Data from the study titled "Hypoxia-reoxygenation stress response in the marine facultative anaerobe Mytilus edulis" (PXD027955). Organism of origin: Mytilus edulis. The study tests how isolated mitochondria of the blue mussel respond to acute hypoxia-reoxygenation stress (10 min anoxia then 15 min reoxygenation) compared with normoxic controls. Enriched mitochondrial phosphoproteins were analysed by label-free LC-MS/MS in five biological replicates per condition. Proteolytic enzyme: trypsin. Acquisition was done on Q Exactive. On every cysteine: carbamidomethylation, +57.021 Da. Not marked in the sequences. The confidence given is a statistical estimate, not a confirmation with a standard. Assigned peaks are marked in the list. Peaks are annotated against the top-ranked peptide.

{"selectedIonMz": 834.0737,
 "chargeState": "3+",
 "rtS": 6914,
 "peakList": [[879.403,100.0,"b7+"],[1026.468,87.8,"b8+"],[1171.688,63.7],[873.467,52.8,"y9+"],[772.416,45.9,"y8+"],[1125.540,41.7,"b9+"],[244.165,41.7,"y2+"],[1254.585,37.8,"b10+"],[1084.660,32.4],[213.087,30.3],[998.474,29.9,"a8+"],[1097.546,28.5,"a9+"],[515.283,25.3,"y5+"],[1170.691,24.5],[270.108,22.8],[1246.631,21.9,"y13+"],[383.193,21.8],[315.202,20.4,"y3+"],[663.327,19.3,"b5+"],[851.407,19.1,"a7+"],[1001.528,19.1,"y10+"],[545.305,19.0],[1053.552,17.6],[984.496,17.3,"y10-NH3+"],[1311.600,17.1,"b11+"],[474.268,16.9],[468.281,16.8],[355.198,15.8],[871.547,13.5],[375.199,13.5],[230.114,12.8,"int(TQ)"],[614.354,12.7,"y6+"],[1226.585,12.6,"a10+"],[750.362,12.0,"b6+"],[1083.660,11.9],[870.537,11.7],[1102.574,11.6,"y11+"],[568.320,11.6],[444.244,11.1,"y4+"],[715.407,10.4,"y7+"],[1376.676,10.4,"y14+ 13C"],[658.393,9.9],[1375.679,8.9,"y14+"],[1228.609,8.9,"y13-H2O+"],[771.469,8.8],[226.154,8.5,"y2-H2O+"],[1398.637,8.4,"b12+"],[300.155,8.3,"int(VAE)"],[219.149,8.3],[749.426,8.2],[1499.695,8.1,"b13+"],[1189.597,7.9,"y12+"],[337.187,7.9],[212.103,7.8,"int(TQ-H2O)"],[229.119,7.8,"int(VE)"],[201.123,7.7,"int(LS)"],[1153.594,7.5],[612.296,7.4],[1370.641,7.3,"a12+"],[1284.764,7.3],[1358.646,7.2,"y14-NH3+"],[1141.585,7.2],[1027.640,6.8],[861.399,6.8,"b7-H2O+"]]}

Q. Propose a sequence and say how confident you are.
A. FRDMLSEFVEGSTQTGTVAEAPK
Estimated confidence: 99%

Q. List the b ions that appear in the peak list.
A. b5, b6, b7, b8, b9, b10, b11, b12 and b13.

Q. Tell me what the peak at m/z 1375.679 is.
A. You are looking at y14+ at m/z 1375.679, which corresponds to the last 14 residues (EGSTQTGTVAEAPK), charge 1+.